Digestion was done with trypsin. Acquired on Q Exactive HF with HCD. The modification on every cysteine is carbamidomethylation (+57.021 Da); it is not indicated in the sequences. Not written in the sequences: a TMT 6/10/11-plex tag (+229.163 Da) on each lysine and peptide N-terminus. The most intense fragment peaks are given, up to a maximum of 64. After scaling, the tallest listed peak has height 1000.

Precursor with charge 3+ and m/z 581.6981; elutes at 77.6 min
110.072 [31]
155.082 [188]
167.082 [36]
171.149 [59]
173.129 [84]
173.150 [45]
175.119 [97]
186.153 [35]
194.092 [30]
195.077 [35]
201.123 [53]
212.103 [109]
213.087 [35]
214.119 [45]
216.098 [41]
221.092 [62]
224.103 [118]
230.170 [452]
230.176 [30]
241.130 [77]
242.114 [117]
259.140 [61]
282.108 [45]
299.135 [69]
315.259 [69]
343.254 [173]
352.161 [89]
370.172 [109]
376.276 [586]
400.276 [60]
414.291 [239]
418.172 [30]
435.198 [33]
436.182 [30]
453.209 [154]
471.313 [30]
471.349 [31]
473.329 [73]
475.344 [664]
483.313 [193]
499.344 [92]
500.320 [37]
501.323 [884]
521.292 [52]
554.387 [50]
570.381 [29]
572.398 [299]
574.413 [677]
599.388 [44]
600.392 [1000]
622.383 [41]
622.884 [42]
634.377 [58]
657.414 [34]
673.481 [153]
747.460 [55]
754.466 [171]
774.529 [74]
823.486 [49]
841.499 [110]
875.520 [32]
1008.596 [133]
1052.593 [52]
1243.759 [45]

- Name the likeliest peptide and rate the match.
  #1 LASVPGSQTVVVK | firm, 99%

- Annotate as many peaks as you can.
  155.08 -> int(PG), 173.13 -> int(TV-CO), 201.12 -> int(TV), 216.10 -> int(SQ), 224.10 -> int(PGS-H2O), 230.17 -> tag ion, 242.11 -> int(PGS), 315.26 -> a1, 343.25 -> b1, 370.17 -> int(PGSQ), 376.28 -> y1, 414.29 -> b2, 473.33 -> a3, 475.34 -> y2, 483.31 -> b3-H2O, 501.32 -> b3, 572.40 -> a4, 574.41 -> y3, 600.39 -> b4, 673.48 -> y4, 754.47 -> b6, 774.53 -> y5, 823.49 -> b7-H2O, 841.50 -> b7, 1052.59 -> b9-H2O